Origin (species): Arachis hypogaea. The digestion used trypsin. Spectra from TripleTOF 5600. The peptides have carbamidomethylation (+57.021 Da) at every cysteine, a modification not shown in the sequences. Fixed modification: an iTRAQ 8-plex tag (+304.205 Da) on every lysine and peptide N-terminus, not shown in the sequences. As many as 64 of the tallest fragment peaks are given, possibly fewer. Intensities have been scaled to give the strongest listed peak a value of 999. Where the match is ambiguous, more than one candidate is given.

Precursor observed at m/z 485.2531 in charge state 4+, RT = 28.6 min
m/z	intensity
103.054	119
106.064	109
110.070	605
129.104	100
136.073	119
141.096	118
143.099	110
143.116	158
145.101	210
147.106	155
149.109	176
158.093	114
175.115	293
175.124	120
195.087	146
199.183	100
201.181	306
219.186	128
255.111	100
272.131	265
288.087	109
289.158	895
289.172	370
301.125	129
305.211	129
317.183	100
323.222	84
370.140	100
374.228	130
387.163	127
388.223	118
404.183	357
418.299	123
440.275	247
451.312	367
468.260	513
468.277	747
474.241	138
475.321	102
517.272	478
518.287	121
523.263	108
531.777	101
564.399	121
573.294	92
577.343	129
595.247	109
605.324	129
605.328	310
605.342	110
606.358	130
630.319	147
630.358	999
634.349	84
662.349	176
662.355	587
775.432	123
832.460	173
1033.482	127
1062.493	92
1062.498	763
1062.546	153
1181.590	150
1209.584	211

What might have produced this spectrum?
1) YHGLGN[Deamidated]DFVLIDNR (prob. 95%)

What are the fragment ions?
[(110.07, "immonium H"), (136.07, "immonium Y"), (158.09, "y1-NH3"), (195.09, "int HG"), (272.13, "y2-NH3"), (289.16, "y2"), (305.21, "intact tag"), (387.16, "y3-NH3"), (388.22, "b4^2"), (404.18, "y3"), (440.28, "a1"), (468.28, "b1"), (474.24, "b6^2"), (517.27, "y4"), (573.29, "y10-H2O^2"), (577.34, "a2"), (605.33, "b2"), (630.32, "y11-NH3^2"), (630.36, "y5"), (634.35, "a3"), (662.36, "b3"), (775.43, "b4"), (832.46, "b5"), (1062.50, "b7"), (1181.59, "a8"), (1209.58, "b8")]

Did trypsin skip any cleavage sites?
There are none.